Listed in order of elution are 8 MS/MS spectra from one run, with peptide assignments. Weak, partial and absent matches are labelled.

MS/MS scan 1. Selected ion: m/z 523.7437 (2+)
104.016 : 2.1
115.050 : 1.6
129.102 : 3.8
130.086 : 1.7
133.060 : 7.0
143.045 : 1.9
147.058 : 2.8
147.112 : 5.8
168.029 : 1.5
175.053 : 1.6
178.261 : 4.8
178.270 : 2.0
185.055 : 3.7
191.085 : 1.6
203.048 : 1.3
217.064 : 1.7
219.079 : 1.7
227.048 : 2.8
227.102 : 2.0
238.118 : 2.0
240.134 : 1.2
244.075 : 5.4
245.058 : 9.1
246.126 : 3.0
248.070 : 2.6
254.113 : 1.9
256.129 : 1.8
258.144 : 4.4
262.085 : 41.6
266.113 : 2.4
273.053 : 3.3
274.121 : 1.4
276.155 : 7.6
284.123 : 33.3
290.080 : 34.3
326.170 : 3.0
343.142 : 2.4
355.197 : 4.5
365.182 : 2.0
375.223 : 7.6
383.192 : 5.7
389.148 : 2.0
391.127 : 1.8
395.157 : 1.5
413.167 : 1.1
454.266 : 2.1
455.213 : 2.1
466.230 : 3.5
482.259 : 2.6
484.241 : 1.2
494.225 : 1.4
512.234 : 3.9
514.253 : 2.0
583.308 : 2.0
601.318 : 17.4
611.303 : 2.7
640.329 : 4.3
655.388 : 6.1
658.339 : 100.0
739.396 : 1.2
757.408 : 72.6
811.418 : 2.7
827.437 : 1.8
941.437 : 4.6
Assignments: no assignments
Assignment: no peptide assigned

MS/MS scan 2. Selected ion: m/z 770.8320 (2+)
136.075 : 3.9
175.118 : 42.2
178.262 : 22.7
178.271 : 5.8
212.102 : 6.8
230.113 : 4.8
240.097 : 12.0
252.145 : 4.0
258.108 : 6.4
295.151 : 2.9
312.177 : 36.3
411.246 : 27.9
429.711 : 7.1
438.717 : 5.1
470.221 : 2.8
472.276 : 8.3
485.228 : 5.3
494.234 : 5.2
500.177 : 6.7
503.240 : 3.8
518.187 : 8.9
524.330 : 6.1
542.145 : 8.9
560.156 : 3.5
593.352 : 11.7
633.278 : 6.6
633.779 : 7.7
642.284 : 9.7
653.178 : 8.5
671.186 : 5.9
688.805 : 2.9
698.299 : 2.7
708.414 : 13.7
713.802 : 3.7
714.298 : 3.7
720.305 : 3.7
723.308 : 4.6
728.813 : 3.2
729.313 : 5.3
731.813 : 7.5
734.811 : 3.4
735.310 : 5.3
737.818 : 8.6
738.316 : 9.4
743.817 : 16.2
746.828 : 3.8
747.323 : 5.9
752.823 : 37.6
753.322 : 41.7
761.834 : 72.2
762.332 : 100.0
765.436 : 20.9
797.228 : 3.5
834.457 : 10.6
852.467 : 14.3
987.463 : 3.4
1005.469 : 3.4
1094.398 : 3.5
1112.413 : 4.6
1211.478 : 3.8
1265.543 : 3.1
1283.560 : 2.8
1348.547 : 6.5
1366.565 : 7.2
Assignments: 175.118 = y1 +R, 312.177 = y2 +H, 411.246 = y3 +V, 524.330 = y4 +I, 708.414 = y6 +PS, 765.436 = y7 +G, 852.467 = y8 +S, 1005.469 = y9 +E(+23.96), 503.240 = y9++, 1283.560 = y11 +YD, 642.284 = y11++, 258.108 = b2 +QE, 295.151 = y2-NH3, 593.352 = y5-H2O, 834.457 = y8-H2O, 987.463 = y9-H2O, 494.234 = y9-H2O++, 1265.543 = y11-H2O, 633.278 = y11-H2O++, 240.097 = b2-H2O, 518.187 = b4-H2O, 671.186 = b5-H2O, 1112.413 = b10-H2O, 1211.478 = b11-H2O, 1348.547 = b12-H2O, 230.113 = a2, 761.834 = p-H2O++, 136.075 = immonium Y, 633.779 = y11-H2O++ isotope, 762.332 = p-H2O++ isotope
Assignment: QEYDESGPSIVHR + an aluminium ion in place of three protons (+23.958 Da) (site open)
Estimated confidence: 90%

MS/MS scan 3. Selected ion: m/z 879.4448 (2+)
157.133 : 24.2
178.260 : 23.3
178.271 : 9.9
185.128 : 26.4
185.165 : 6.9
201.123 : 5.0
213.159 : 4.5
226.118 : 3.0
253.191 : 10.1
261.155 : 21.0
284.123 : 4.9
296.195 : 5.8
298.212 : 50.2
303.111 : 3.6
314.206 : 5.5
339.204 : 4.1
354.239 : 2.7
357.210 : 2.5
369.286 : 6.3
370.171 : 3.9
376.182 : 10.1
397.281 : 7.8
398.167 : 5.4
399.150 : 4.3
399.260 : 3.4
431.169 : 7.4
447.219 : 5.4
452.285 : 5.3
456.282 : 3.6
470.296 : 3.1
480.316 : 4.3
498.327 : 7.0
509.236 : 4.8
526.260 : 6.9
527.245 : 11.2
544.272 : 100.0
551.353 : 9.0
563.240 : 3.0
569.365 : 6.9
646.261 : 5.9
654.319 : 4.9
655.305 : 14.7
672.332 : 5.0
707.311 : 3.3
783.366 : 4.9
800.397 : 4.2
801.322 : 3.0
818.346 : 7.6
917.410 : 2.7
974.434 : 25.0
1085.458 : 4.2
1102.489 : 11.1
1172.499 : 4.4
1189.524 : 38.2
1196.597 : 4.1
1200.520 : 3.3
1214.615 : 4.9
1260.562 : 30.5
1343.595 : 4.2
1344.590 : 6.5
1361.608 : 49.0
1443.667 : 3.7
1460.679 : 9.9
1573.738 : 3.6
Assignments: 261.155 = y2 +NK, 376.182 = y3 +D, 447.219 = y4 +A, 544.272 = y5 +P, 672.332 = y6 +Q, 974.434 = y8 +C(+71.04)Q, 1102.489 = y9 +Q, 1189.524 = y10 +S, 1260.562 = y11 +A, 1361.608 = y12 +T, 1460.679 = y13 +V, 185.128 = b2 +AL, 298.212 = b3 +L, 397.281 = b4 +V, 498.327 = b5 +T, 569.365 = b6 +A, 1214.615 = b11, 526.260 = y5-H2O, 527.245 = y5-NH3, 654.319 = y6-H2O, 655.305 = y6-NH3, 783.366 = y7-NH3, 1085.458 = y9-NH3, 1172.499 = y10-NH3, 1343.595 = y12-H2O, 1344.590 = y12-NH3, 480.316 = b5-H2O, 551.353 = b6-H2O, 1196.597 = b11-H2O, 157.133 = a2, 369.286 = a4, 185.165 = LV-CO internal, 201.123 = VT internal, 213.159 = LV internal, 226.118 = QP internal, 284.123 = PAD internal, 296.195 = LVT-H2O internal, 303.111 = QC(+71.04) internal, 314.206 = LVT internal, 398.167 = PADN internal, 431.169 = QC(+71.04)Q internal
Assignment: ALLVTASQC(+71.04)QQPADNK
Estimated confidence: 75%

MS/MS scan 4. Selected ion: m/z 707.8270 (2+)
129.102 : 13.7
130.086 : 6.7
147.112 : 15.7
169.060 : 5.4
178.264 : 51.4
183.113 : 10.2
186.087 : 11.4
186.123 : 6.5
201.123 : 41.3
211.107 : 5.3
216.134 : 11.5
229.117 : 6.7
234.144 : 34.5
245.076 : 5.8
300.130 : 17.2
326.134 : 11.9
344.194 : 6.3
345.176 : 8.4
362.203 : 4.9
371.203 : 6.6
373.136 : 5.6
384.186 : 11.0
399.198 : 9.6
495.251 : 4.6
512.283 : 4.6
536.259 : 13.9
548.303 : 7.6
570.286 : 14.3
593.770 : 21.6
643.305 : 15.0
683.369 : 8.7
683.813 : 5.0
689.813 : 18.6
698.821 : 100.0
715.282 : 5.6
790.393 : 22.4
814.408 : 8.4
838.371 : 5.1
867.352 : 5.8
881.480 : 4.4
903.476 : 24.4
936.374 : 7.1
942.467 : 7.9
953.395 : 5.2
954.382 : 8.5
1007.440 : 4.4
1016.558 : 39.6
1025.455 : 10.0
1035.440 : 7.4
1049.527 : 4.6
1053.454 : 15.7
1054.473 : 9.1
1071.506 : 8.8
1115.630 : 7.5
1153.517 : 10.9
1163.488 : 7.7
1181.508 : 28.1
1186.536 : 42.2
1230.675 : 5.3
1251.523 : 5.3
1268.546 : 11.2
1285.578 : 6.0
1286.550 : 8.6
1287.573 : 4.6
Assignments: no assignments
Assignment: unknown

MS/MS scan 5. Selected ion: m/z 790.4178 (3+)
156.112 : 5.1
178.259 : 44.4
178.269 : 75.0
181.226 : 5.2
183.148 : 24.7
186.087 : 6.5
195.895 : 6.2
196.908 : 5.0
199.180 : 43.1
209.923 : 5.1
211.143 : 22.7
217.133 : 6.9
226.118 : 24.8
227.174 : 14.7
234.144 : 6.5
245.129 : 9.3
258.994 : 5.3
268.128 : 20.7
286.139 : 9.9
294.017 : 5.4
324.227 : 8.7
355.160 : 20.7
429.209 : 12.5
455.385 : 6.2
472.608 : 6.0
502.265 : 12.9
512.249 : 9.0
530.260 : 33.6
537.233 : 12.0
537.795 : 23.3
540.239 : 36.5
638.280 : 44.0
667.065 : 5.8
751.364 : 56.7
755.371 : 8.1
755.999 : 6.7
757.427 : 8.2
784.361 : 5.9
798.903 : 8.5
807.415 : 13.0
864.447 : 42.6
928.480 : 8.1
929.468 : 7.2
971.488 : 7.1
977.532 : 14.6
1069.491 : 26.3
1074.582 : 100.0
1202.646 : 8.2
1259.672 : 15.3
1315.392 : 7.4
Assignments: 234.144 = y2 +SK, 537.233 = y4 +C(+57.02)E(+14.02), 638.280 = y5 +T, 751.364 = y6 +L, 864.447 = y7 +I, 977.532 = y8 +L, 1074.582 = y9 +P, 537.795 = y9++, 1202.646 = y10 +Q, 1259.672 = y11 +G, 807.415 = y14++ +PQE, 929.468 = y16++ +PF, 227.174 = b2 +II, 324.227 = b3 +P, 798.903 = y14-NH3++, 971.488 = y17-NH3++, 199.180 = a2, 183.148 = IP-CO internal, 186.087 = GQ internal, 211.143 = IP internal, 217.133 = PF-CO internal, 226.118 = PQ internal, 245.129 = PF internal, 268.128 = PST-H2O internal, 286.139 = PST internal, 355.160 = PQE internal, 530.260 = PSTPF internal, 540.239 = PQEGQ internal
Assignment: IIPSTPFPQEGQPLILTC(+57.02)E(+14.02)SK
Estimated confidence: 90%
Formula: C107H173N25O33S
Residues whose order the peaks leave open: S4-T5, P6-F7, P8-E10, C18-E19, S20-K21

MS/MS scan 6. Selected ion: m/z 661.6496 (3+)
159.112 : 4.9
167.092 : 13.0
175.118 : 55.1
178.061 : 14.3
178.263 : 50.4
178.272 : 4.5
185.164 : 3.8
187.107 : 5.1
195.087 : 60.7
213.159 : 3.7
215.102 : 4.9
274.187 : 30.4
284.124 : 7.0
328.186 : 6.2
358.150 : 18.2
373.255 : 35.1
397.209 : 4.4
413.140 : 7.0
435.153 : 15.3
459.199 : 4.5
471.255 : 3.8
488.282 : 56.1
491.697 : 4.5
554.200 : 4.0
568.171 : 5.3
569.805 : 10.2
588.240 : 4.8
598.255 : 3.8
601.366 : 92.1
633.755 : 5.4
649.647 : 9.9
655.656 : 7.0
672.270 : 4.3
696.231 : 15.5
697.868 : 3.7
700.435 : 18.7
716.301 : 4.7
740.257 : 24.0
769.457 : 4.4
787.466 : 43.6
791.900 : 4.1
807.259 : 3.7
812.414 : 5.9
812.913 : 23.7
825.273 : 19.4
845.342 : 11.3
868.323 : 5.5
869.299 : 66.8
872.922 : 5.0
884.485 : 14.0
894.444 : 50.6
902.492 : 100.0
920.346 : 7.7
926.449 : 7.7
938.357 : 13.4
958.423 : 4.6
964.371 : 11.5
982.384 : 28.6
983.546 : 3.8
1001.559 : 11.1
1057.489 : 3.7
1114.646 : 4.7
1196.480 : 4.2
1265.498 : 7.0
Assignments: 175.118 = y1 +R, 274.187 = y2 +V, 373.255 = y3 +V, 488.282 = y4 +D, 601.366 = y5 +L, 700.435 = y6 +V, 787.466 = y7 +S, 902.492 = y8 +D, 1001.559 = y9 +V, 1114.646 = y10 +L, 195.087 = b2 +GH, 358.150 = b3 +Y, 459.199 = b4 +T, 588.240 = b5 +E, 716.301 = b7 +GA, 869.299 = b8 +E(+23.96), 435.153 = b8++, 982.384 = b9 +L, 491.697 = b9++, 1196.480 = b11 +VD, 471.255 = y4-NH3, 769.457 = y7-H2O, 884.485 = y8-H2O, 983.546 = y9-H2O, 964.371 = b9-H2O, 1265.498 = b12-H2O, 167.092 = a2, 159.112 = SV-CO internal, 185.164 = LV-CO internal, 187.107 = SV internal, 213.159 = LV internal, 215.102 = VD internal, 328.186 = LVD internal
Assignment: GHYTEGAELVDSVLDVVR and an aluminium ion in place of three protons (+23.958 Da), position not fixed by the fragments
Estimated confidence: 90%

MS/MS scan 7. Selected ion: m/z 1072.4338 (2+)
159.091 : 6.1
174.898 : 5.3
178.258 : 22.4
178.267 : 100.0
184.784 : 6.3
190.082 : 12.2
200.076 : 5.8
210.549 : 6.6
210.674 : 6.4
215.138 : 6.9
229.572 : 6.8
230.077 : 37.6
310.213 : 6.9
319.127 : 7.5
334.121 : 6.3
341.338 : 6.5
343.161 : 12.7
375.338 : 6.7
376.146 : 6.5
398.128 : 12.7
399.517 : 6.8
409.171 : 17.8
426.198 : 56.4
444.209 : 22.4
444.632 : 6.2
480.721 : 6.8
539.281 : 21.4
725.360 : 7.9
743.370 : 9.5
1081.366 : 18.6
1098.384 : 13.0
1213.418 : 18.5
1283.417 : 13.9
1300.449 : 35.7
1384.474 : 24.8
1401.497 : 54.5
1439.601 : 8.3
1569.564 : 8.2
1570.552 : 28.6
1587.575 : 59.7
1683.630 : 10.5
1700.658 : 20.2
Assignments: 190.082 = y2 +GN, 319.127 = y3 +E, 376.146 = y4 +G, 1098.384 = y10, 1213.418 = y11 +D, 1300.449 = y12 +S, 1401.497 = y13 +T, 1587.575 = y14 +W, 1700.658 = y15 +L, 230.077 = b2 +DN, 343.161 = b3 +L, 444.209 = b4 +T, 743.370 = b6 +LW, 1439.601 = b12, 1081.366 = y10-NH3, 1283.417 = y12-NH3, 1384.474 = y13-NH3, 1569.564 = y14-H2O, 1570.552 = y14-NH3, 1683.630 = y15-NH3, 426.198 = b4-H2O, 539.281 = b5-H2O, 725.360 = b6-H2O, 215.138 = LT internal, 159.091 = immonium W
Assignment: DNLTLWTSDQQDEEAGEGN + a sodium ion in place of a proton (+21.982 Da) (site open)
Estimated confidence: 90%

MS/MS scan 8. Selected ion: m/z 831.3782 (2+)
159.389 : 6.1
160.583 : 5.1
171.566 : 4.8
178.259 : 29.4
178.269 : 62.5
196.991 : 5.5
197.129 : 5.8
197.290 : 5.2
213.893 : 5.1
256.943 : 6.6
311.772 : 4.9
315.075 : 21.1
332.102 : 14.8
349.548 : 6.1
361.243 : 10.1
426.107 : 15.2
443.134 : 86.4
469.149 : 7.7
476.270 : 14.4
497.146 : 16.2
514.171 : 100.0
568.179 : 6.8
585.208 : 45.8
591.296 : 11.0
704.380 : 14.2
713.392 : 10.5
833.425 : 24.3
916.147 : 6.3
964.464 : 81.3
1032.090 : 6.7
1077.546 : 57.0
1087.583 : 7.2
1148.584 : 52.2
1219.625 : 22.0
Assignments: 361.243 = y3 +TLK, 476.270 = y4 +D, 591.296 = y5 +D, 704.380 = y6 +L, 833.425 = y7 +E, 964.464 = y8 +M, 1077.546 = y9 +I, 1148.584 = y10 +A, 1219.625 = y11 +A, 332.102 = b3 +C(+57.02)GN, 443.134 = b4 +Q(-17.03), 514.171 = b5 +A, 585.208 = b6 +A, 315.075 = b3-NH3, 426.107 = b4-NH3, 497.146 = b5-NH3, 568.179 = b6-NH3
Assignment: C(+57.02)GNQ(-17.03)AAIMELDDTLK
Estimated confidence: 65%
Next best: C(+57.02)GN(-17.03)QAAIMELDDTLK, probability 10%
The peaks do not settle the modification site.

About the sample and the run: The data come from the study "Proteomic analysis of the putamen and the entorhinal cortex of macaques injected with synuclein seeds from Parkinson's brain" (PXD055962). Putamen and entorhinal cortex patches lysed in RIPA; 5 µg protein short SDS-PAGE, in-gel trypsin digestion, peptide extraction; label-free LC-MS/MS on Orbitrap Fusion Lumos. Conditions of this sample: organism: Papio (baboon). Proteolysis was carried out with trypsin. Instrument = Orbitrap Fusion Lumos; fragmentation = HCD.